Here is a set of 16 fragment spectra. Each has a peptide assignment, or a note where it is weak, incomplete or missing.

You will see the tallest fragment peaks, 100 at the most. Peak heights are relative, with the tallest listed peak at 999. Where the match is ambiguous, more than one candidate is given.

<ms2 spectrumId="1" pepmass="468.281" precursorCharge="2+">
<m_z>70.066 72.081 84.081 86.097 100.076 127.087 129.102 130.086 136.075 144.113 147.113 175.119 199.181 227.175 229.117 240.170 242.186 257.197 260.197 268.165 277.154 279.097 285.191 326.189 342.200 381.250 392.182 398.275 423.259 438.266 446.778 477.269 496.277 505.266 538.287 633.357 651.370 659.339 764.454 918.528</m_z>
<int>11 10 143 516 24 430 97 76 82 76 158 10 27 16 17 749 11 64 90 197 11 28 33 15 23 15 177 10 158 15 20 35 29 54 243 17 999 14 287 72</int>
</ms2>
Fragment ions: 147.113 y1 | 260.197 y2 | 423.259 y3 | 538.287 y4 | 651.370 y5 | 326.189 y5++ | 764.454 y6 | 285.191 b2 | 398.275 b3 | 129.102 y1-H2O | 130.086 y1-NH3 | 242.186 y2-H2O | 633.357 y5-H2O | 268.165 b2-NH3 | 381.250 b3-NH3 | 496.277 b4-NH3 | 659.339 b5-NH3 | 144.113 a1 | 257.197 a2 | 199.181 internal-LL-CO | 227.175 internal-LL | 229.117 internal-LD | 277.154 internal-YL | 279.097 internal-DY | 342.200 internal-LLD | 392.182 internal-LDY | 505.266 internal-LLDY | 84.081 immonium K-NH3 | 86.097 immonium L/I | 136.075 immonium Y
Potential peptides:
1) K[Carbamyl]LLDYLK - 85%
2) [Carbamyl]-KLLDYLK - 5%
Too few site-determining ions to place the modification firmly.

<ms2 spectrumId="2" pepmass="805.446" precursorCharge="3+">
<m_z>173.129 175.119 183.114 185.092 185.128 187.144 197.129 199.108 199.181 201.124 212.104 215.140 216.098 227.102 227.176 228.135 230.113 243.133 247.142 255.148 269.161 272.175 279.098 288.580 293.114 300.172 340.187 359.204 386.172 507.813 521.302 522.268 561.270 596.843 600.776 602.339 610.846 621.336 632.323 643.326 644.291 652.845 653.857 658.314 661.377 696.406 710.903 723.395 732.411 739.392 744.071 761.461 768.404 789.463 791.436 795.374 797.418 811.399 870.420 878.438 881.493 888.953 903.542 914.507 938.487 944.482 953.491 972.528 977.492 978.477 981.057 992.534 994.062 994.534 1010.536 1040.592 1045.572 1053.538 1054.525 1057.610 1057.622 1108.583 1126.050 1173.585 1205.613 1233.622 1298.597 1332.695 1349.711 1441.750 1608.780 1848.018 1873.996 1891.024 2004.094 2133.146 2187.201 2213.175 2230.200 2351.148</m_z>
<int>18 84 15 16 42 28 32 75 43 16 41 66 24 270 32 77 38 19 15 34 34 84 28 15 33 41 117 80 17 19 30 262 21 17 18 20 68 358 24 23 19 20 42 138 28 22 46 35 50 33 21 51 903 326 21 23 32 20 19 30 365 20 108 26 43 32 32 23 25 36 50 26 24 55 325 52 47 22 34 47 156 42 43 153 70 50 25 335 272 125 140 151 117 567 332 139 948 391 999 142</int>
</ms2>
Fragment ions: 175.119 y1 | 272.175 y2 | 359.204 y3 | 522.268 y4 | 621.336 y5 | 768.404 y6 | 881.493 y7 | 1010.536 y8 | 1173.585 y9 | 1441.750 y11 | 1891.024 y15 | 2004.094 y16 | 2133.146 y17 | 2230.200 y18 | 744.071 y18+++ | 185.128 b2 | 255.148 y2-NH3 | 1873.996 y15-NH3 | 2213.175 y18-NH3 | 185.092 internal-SP | 197.129 internal-PV | 199.108 internal-PE-CO | 215.140 internal-EL-CO | 227.102 internal-PE | 243.133 internal-EL | 247.142 internal-FV | 269.161 internal-PK[Carbamyl] | 293.114 internal-YE | 340.187 internal-IPE | 561.270 internal-PK[Carbamyl]YE
Potential peptides:
1) AIPELPRPVPK[Carbamyl]YEIFVYSPR - 70%
2) [Carbamyl]-AIPELPRPVPKYEIFVYSPR - 15%
Too few site-determining ions to place the modification firmly.

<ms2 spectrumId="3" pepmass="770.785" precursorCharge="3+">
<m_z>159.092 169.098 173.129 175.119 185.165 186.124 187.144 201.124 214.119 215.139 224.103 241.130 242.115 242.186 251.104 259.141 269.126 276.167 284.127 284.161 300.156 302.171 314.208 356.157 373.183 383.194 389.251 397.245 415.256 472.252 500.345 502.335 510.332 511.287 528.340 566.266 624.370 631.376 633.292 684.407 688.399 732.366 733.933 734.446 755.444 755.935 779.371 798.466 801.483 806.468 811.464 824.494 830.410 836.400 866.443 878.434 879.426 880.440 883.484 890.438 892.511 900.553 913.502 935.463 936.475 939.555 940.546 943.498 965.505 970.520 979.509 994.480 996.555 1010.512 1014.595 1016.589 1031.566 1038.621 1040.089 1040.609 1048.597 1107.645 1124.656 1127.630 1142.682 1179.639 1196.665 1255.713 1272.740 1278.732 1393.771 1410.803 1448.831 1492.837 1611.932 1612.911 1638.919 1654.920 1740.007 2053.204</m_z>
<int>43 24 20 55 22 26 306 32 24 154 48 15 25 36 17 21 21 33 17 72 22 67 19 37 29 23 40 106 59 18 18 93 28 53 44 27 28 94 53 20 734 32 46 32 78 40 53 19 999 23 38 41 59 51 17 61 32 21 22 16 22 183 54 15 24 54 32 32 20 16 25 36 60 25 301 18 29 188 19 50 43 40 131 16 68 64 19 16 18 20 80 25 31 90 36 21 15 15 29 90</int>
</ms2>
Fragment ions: none
Potential peptides: no peptide assigned

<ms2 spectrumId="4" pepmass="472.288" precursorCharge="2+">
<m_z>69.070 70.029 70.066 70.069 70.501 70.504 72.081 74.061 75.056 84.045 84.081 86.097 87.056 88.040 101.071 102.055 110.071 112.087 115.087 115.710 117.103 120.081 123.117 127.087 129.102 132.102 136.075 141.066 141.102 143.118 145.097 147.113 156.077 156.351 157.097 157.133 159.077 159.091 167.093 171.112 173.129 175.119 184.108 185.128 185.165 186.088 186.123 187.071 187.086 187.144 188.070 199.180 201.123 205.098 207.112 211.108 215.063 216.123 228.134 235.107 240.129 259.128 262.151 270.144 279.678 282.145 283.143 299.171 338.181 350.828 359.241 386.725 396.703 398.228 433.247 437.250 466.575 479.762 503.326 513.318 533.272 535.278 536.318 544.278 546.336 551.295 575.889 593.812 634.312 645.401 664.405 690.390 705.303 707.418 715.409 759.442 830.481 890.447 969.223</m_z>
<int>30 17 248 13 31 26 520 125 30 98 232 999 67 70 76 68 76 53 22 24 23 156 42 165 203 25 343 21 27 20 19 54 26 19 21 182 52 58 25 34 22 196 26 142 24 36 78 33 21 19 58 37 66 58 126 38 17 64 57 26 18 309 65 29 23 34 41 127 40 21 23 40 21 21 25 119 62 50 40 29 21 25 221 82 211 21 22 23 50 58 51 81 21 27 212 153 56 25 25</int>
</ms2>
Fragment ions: 175.119 y1 | 262.151 y2 | 433.247 y3 | 546.336 y4 | 645.401 y5 | 759.442 y6 | 830.481 y7 | 185.128 b2 | 299.171 b3 | 282.145 b3-NH3 | 664.405 b6-H2O | 157.133 a2 | 72.081 immonium V | 86.097 immonium L/I | 87.056 immonium N | 112.087 immonium R-NH3
Potential peptides:
1) LANVLK[Carbamyl]SR - 90%

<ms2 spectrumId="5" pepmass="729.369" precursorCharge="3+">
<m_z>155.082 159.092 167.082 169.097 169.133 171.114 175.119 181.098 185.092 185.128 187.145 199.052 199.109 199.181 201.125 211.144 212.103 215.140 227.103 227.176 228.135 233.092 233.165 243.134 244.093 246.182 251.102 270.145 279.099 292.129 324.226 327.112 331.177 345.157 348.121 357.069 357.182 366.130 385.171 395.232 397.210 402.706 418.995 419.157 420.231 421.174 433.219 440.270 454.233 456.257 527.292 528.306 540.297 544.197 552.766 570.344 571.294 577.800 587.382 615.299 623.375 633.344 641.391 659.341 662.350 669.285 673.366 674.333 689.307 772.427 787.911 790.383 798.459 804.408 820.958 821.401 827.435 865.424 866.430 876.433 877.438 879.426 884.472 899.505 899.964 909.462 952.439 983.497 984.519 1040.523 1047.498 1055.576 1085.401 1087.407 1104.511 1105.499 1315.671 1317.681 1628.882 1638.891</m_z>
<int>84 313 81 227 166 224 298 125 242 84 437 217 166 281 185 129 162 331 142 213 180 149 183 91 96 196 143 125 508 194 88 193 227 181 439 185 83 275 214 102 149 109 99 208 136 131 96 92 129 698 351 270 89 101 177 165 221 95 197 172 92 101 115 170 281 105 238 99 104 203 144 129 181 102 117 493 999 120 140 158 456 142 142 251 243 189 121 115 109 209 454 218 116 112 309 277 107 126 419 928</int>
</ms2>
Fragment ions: 175.119 y1 | 456.257 y4 | 527.292 y5 | 674.333 y6 | 821.401 y7 | 1047.498 y9 | 1104.511 y10 | 552.766 y10++ | 879.426 y16++ | 227.176 b2 | 528.306 b5 | 641.391 b6 | 884.472 b8 | 983.497 y9-CH4SO | 1040.523 y10-CH4SO | 623.375 b6-H2O | 199.181 a2
Potential peptides:
1) ILAETIQDPVGPEFM[Oxidation]APPSR picked at isotope +2 - 45%
2) ILAETIQ[Deamidated]DPVGPEFM[Oxidation]APPSR picked at isotope +1 - 40%
Deamidation and a 13C precursor both add about 1 Da.

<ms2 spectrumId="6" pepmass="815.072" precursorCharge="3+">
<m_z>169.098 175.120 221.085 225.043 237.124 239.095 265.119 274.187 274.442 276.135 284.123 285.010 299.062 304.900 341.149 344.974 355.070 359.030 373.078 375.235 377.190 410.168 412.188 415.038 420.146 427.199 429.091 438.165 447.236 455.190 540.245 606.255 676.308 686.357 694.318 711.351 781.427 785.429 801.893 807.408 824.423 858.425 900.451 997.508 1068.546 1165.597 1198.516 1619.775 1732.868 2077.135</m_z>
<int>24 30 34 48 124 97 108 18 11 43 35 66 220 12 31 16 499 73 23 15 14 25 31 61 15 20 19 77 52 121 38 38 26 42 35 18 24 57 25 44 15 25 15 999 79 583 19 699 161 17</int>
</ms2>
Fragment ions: none
Potential peptides: none found

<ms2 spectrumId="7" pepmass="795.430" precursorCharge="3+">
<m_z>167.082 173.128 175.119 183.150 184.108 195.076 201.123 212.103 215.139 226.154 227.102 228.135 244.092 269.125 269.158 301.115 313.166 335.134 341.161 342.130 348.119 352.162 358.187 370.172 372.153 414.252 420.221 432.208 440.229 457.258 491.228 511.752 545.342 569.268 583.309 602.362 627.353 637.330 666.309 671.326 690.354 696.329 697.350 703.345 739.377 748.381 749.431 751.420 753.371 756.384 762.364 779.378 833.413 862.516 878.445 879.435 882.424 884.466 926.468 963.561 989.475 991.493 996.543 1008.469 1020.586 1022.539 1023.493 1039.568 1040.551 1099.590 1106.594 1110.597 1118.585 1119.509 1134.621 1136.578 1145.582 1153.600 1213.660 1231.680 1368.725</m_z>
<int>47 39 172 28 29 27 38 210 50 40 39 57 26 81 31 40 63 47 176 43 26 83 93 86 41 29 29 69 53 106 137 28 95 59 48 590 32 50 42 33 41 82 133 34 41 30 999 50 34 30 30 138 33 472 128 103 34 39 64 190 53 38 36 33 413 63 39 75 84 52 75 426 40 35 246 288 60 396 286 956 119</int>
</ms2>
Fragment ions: 175.119 y1 | 545.342 y5 | 602.362 y6 | 749.431 y7 | 862.516 y8 | 963.561 y9 | 1020.586 y10 | 1134.621 y11 | 1231.680 y12 | 358.187 b2 | 457.258 b3 | 926.468 b7 | 1039.568 b8 | 1153.600 b9 | 1213.660 y12-H2O | 341.161 b2-NH3 | 440.229 b3-NH3 | 1022.539 b8-NH3 | 1136.578 b9-NH3 | 753.371 b13-NH3++ | 173.128 internal-SL-CO | 184.108 internal-NP-CO | 201.123 internal-SL | 212.103 internal-NP | 215.139 internal-TL | 226.154 internal-KP | 227.102 internal-PE | 228.135 internal-LN | 269.125 internal-PNG | 342.130 internal-PED | 370.172 internal-PNGT | 414.252 internal-WVK | 666.309 internal-PEDLNP
Potential peptides:
1) K[Carbamyl]WVKPEDLNPNGTLFGGSLLR - 90%

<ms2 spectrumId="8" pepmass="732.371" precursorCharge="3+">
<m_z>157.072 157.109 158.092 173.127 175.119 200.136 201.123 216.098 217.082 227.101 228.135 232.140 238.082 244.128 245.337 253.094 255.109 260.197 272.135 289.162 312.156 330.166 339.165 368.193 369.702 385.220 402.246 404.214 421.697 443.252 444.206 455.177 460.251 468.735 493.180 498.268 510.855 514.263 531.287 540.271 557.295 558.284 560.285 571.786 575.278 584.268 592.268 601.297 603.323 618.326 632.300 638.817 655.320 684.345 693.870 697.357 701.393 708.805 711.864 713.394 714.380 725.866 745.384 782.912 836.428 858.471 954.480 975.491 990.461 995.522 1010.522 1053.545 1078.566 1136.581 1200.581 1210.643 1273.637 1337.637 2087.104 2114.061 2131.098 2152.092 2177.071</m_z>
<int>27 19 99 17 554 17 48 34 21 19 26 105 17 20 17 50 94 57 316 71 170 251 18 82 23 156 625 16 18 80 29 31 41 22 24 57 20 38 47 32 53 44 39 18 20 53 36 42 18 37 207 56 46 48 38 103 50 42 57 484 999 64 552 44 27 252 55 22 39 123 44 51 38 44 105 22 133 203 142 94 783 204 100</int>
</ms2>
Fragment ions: 175.119 y1 | 232.140 y2 | 460.251 y4 | 575.278 y5 | 632.300 y6 | 745.384 y7 | 858.471 y8 | 995.522 y9 | 498.268 y9++ | 571.786 y10++ | 369.702 b6++ | 954.480 b8 | 1053.545 b9 | 1200.581 b10 | 1337.637 b11 | 725.866 b12++ | 157.109 y1-H2O | 158.092 y1-NH3 | 1078.566 y10-CH4SO | 404.214 b7-H2O++ | 468.735 b8-H2O++ | 1136.581 b10-CH4SO | 1273.637 b11-CH4SO | 444.206 internal-QSEV
Potential peptides:
1) RPK[Carbamyl]ANQSEVM[Oxidation]HIIGDVEGR - 80%

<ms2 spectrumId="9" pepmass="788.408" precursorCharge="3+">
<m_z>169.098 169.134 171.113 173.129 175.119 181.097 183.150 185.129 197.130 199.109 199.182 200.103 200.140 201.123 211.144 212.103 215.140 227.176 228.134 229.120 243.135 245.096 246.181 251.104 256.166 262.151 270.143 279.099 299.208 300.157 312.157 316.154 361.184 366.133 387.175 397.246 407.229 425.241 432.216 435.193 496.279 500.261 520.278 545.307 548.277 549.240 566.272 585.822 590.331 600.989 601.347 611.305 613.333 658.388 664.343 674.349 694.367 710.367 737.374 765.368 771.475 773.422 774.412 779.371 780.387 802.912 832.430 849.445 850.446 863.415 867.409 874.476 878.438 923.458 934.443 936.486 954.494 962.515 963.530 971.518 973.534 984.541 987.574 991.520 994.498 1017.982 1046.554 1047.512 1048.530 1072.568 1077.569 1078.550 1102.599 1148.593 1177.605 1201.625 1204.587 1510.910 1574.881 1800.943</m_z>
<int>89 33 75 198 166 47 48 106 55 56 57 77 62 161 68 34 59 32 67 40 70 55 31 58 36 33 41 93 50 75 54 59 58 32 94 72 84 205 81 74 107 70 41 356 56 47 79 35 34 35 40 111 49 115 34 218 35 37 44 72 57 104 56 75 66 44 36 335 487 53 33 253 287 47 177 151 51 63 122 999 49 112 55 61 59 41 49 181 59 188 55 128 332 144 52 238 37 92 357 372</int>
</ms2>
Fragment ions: 175.119 y1 | 545.307 y5 | 674.349 y6 | 773.422 y7 | 874.476 y8 | 971.518 y9 | 1072.568 y10 | 1201.625 y11 | 435.193 b4 | 548.277 b5 | 863.415 b8 | 934.443 b9 | 1047.512 b10 | 954.494 y9-NH3 | 850.446 y16-NH3++ | 520.278 a5 | 256.166 internal-AAL | 300.157 internal-TPT | 387.175 internal-PM[Oxidation]AA | 425.241 internal-VDLP | 500.261 internal-PM[Oxidation]AAL
Potential peptides:
1) YGVDLPM[Oxidation]AALIETPTVEGLAER picked at isotope +2 - 99%

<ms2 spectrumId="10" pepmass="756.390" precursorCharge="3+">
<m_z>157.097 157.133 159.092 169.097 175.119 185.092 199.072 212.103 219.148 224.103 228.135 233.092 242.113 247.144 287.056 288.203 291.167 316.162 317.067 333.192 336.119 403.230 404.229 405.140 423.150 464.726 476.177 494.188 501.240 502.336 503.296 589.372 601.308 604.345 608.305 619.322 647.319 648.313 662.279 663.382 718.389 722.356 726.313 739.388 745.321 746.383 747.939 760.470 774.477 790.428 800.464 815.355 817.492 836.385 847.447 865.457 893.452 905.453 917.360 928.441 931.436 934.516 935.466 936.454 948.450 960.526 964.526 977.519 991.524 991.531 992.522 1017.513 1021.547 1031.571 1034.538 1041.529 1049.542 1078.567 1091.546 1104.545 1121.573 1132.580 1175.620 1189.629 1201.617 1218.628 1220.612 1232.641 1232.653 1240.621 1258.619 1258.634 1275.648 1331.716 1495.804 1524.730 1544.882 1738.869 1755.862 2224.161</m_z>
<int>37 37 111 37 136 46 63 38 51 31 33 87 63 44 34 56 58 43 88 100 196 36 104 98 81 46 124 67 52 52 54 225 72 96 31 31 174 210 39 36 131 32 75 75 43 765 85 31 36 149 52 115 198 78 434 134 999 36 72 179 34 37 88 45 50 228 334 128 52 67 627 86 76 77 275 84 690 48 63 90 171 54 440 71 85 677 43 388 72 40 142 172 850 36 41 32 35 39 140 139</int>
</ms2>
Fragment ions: 175.119 y1 | 288.203 y2 | 502.336 y4 | 589.372 y5 | 760.470 y6 | 817.492 y7 | 977.519 y8 | 1034.538 y9 | 1121.573 y10 | 1218.628 y11 | 1275.648 y12 | 647.319 b5 | 746.383 b6 | 893.452 b7 | 992.522 b8 | 1049.542 b9 | 800.464 y7-NH3 | 1017.513 y9-NH3 | 1104.545 y10-NH3 | 601.308 y11-NH3++ | 1258.619 y12-NH3 | 619.322 a5 | 718.389 a6 | 865.457 a7 | 964.526 a8 | 1021.547 a9 | 157.097 internal-VG | 185.092 internal-PS | 219.148 internal-FV-CO | 224.103 internal-GPS-H2O | 242.113 internal-GPS | 247.144 internal-FV | 316.162 internal-GK[Carbamyl]S
Potential peptides:
1) DREFVVFVGPSGC[Carbamidomethyl]GK[Carbamyl]STLLR - 90%

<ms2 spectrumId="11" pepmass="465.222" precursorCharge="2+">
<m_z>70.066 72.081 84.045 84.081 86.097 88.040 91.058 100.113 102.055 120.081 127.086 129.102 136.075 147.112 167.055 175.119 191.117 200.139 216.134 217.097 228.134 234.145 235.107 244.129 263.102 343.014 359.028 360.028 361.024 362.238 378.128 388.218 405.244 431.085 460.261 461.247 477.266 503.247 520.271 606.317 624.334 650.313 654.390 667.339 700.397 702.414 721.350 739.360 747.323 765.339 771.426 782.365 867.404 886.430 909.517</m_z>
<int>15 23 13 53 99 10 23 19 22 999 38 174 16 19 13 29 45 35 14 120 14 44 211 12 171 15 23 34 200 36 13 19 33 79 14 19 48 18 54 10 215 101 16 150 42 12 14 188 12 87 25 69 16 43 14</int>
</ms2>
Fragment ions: 147.112 y1 | 234.145 y2 | 405.244 y3 | 520.271 y4 | 667.339 y5 | 782.365 y6 | 263.102 b2 | 129.102 y1-H2O | 216.134 y2-H2O | 388.218 y3-NH3 | 503.247 y4-NH3 | 650.313 y5-NH3 | 765.339 y6-NH3 | 235.107 a2 | 378.128 internal-DFD | 84.081 immonium K-NH3 | 88.040 immonium D | 120.081 immonium F
Potential peptides:
1) FDFDK[Carbamyl]SK - 90%

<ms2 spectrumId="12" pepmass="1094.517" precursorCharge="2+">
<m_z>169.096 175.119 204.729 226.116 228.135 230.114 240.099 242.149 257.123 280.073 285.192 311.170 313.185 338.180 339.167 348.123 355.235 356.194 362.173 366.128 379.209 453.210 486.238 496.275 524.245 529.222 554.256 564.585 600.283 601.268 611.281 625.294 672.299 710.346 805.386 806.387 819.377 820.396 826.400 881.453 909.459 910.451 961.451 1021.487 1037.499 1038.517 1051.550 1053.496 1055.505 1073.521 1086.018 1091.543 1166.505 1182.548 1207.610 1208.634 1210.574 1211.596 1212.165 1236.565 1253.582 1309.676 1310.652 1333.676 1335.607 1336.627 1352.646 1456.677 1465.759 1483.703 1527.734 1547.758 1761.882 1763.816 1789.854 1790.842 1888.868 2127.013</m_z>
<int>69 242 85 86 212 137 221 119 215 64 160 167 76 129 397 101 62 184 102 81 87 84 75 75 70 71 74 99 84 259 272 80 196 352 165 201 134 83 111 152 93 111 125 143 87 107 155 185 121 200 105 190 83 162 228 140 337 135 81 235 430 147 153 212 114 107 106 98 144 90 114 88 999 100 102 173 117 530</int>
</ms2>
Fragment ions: 175.119 y1 | 453.210 y3 | 524.245 y4 | 611.281 y5 | 710.346 y6 | 1053.496 y9 | 1182.548 y10 | 1253.582 y11 | 1352.646 y12 | 257.123 b2 | 356.194 b3 | 1236.565 y11-NH3 | 1335.607 y12-NH3 | 1021.487 y18-H2O++ | 240.099 b2-NH3 | 338.180 b3-H2O | 339.167 b3-NH3 | 486.238 b4-NH3 | 600.283 b5-H2O | 601.268 b5-NH3 | 672.299 b6-NH3 | 819.377 b7-NH3 | 1086.018 precursor-NH3++ | 362.173 internal-VFD
Potential peptides:
1) QQVFDAFVAEGK[Carbamyl]DVSAYDR - 90%

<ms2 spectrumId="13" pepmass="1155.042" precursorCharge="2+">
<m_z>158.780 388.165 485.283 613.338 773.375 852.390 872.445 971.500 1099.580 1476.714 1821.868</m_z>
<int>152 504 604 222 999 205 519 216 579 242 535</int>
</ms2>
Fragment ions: 485.283 y4 | 613.338 y6 | 773.375 y7 | 872.445 y8 | 971.500 y9 | 1099.580 y10 | 1476.714 y13 | 1821.868 y17 | 388.165 b3
Potential peptides:
1) VC[Carbamidomethyl]QVSNGSETFQVVC[Carbamidomethyl]GAPNVR picked at isotope +1 - 90%

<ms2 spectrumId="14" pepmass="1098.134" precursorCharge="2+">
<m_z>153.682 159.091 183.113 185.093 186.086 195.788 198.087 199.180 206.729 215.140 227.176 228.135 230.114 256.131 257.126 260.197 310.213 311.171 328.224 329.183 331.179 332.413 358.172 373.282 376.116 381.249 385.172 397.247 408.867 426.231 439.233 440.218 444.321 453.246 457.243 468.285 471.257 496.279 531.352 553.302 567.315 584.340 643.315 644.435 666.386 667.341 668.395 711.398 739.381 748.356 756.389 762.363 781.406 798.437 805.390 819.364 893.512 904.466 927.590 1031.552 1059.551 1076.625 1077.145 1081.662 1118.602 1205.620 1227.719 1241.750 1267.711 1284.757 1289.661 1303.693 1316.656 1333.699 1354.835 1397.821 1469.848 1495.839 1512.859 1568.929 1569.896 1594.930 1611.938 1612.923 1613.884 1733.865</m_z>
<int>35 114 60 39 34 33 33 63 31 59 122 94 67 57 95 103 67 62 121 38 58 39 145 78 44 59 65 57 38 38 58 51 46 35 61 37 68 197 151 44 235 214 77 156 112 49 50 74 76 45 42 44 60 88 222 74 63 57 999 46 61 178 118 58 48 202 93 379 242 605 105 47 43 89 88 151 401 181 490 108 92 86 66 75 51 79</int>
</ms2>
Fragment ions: 260.197 y2 | 373.282 y3 | 444.321 y4 | 531.352 y5 | 644.435 y6 | 927.590 y9 | 1284.757 y12 | 1512.859 y14 | 1611.938 y15 | 227.176 b2 | 328.224 b3 | 584.340 b6 | 798.437 b8 | 1081.662 y10-NH3 | 1495.839 y14-NH3 | 310.213 b3-H2O | 381.249 b4-H2O | 496.279 b5-NH3 | 567.315 b6-NH3 | 666.386 b7-NH3 | 781.406 b8-NH3 | 893.512 b9-H2O | 199.180 a2 | 185.093 internal-PS | 186.086 internal-AN | 215.140 internal-LT | 257.126 internal-ANA | 358.172 internal-GEK[Carbamyl] | 397.247 internal-PSVL | 471.257 internal-LGEK[Carbamyl]
Potential peptides:
1) ILTANAVDLGEK[Carbamyl]PSVLSAILK - 90%

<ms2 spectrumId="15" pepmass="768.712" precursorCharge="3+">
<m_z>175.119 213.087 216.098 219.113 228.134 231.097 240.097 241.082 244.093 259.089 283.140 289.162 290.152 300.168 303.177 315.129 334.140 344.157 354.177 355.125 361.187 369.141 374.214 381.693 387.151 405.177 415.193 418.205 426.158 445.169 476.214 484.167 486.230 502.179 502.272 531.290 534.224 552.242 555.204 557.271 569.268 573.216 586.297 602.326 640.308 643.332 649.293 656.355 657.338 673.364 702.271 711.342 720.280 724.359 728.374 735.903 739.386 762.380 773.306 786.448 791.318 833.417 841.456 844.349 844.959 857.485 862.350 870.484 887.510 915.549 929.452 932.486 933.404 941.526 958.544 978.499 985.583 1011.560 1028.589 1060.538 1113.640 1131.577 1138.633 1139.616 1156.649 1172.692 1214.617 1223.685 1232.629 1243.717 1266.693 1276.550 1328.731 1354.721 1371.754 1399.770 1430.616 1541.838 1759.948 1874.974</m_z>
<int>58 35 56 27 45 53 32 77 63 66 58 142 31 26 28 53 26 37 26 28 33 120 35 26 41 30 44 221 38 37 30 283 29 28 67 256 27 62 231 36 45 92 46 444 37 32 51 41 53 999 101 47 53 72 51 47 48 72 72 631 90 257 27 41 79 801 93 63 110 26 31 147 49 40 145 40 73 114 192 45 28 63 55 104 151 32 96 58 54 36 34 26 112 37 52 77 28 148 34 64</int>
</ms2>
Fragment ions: 175.119 y1 | 289.162 y3 | 418.205 y4 | 531.290 y5 | 602.326 y6 | 673.364 y7 | 786.448 y8 | 857.485 y9 | 1028.589 y10 | 1156.649 y11 | 259.089 b2 | 387.151 b3 | 502.179 b4 | 573.216 b5 | 720.280 b6 | 791.318 b7 | 862.350 b8 | 933.404 b9 | 1276.550 b12 | 1011.560 y10-NH3 | 1138.633 y11-H2O | 1139.616 y11-NH3 | 1266.693 y12-H2O | 1354.721 y13-NH3 | 241.082 b2-H2O | 369.141 b3-H2O | 484.167 b4-H2O | 555.204 b5-H2O | 702.271 b6-H2O | 773.306 b7-H2O | 844.349 b8-H2O | 1430.616 b13-NH3 | 231.097 a2 | 216.098 internal-SQ | 219.113 internal-AF | 244.093 internal-QD | 290.152 internal-AFA | 300.168 internal-QK[Carbamyl] | 315.129 internal-QDA | 334.140 internal-DAF | 344.157 internal-SQQ | 361.187 internal-AFAA | 405.177 internal-DAFA | 415.193 internal-ASQQ
Potential peptides:
1) EEQDAFAAASQQK[Carbamyl]AIAAIEGGR - 90%

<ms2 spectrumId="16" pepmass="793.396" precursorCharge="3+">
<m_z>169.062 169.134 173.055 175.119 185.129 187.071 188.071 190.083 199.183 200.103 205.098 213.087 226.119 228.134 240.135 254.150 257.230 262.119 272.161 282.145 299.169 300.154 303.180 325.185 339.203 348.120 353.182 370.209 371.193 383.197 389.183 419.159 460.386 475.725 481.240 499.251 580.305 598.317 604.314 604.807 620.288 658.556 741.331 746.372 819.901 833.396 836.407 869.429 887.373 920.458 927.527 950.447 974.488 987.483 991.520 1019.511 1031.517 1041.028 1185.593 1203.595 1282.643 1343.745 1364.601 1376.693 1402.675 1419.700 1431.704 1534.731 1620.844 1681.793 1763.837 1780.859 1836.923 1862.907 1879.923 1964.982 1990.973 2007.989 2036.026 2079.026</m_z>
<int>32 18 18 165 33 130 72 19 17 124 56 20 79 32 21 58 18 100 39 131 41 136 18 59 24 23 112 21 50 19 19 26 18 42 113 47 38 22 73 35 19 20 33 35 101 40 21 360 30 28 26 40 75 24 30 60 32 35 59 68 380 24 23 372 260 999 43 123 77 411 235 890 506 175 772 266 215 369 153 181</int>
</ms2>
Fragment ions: none
Potential peptides: unidentified

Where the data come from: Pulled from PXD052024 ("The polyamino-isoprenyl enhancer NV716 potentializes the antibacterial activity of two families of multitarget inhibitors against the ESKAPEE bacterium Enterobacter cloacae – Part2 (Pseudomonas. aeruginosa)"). The sample is from Pseudomonas aeruginosa BWHPSA046. The peptides come from proteins digested with trypsin. MS/MS acquired on Q Exactive Plus. Multiply charged fragments may be listed at their singly charged m/z, since the data were charge-deconvoluted.